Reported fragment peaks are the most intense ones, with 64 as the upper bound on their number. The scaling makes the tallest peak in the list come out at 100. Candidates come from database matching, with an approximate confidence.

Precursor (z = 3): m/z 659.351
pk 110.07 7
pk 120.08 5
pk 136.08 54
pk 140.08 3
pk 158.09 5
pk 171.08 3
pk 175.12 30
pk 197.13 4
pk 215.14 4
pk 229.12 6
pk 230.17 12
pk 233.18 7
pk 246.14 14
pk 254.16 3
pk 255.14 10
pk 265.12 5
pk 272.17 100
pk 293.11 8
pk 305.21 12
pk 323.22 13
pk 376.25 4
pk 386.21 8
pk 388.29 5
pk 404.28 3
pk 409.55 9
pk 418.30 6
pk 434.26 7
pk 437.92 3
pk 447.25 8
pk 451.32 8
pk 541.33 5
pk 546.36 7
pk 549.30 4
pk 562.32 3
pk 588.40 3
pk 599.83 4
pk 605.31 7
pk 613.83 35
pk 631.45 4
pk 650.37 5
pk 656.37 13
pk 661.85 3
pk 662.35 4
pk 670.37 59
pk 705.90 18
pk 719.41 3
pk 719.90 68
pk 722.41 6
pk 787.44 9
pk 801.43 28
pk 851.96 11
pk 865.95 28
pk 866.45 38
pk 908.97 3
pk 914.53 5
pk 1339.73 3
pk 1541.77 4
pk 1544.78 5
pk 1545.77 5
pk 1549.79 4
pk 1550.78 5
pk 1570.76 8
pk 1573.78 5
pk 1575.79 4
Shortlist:
#1 [TMTpro]-EGAIHREELVYELN (99%)
Formula: C81[13C]7H139N21[15N]2O28; Monoisotopic mass: 1975.0335 Da; Backbone bonds with an ion: 8 of 13; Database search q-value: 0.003; Observed mass: 1975.031 Da; Peptide ends: one end was not made by the enzyme; Order not fixed by the main ion series: G2-A3, I4-E7, L13-N14
Peaks accounted for:
110.07 imm. H
136.08 imm. Y
229.12 y2-17
246.14 y2
265.12 int. YE-28
293.11 int. YE
305.21 tag ion
434.26 b1
549.30 b7^2
562.32 b3
605.31 b8-17^2
613.83 b8^2
661.85 b9-17^2
662.35 b9-17^2 iso1
670.37 b9^2
719.90 b10^2
801.43 b11^2
865.95 b12^2
866.45 b12^2 iso1
1339.73 b9

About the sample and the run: The sample was prepared from Homo sapiens. Proteins were proteolysed with trypsin. How were the spectra acquired? On Orbitrap Exploris 480, using HCD.